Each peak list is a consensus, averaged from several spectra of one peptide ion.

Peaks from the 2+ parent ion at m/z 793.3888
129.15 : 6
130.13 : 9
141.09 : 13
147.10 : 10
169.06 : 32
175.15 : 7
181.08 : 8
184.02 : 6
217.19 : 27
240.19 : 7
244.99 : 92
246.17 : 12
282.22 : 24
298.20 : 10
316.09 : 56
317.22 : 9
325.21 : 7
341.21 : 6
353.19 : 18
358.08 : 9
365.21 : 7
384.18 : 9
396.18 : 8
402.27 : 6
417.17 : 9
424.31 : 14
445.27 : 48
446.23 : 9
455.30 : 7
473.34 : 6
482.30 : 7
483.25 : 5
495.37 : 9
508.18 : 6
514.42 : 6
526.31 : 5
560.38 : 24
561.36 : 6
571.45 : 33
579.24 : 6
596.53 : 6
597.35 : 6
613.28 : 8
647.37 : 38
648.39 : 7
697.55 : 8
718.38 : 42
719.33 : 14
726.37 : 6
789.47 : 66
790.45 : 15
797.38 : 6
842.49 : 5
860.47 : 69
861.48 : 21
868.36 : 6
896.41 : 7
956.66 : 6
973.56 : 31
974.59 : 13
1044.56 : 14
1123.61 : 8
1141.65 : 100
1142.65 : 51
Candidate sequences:
1) DEAEPALAAASN(+0.98)GAAVK (near certain, 99%)
Modified residues: deamidation on N12
Formula: C66H108N18O27
Explained intensity: 77%
Order not shown by the fragments: D1-E2, G13-A14
Marked peaks:
1141.65  y13
244.99  b2
860.47  y10
789.47  y9
316.09  b3
1142.65  y13 isotope
445.27  y5
718.38  y8
647.37  y7
571.45  y13 2+
973.56  y11
217.19  a2
560.38  y6
861.48  y10 isotope
790.45  y9 isotope
1044.56  y12
719.33  y8 isotope
974.59  y11 isotope
246.17  y2
147.10  y1
298.20  b3-H2O
317.22  y3
446.23  y5 isotope
130.13  y1-NH3
417.17  a4
1123.61  y13-H2O
613.28  b6
648.39  y7 isotope
561.36  y6 isotope
726.37  b7
868.36  b9
797.38  b8
129.15  y1-H2O
842.49  y10-H2O

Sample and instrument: The material is from Zea mays. Which fragmentation method? HCD. Fragment masses are of low resolution, good to about 0.5 m/z.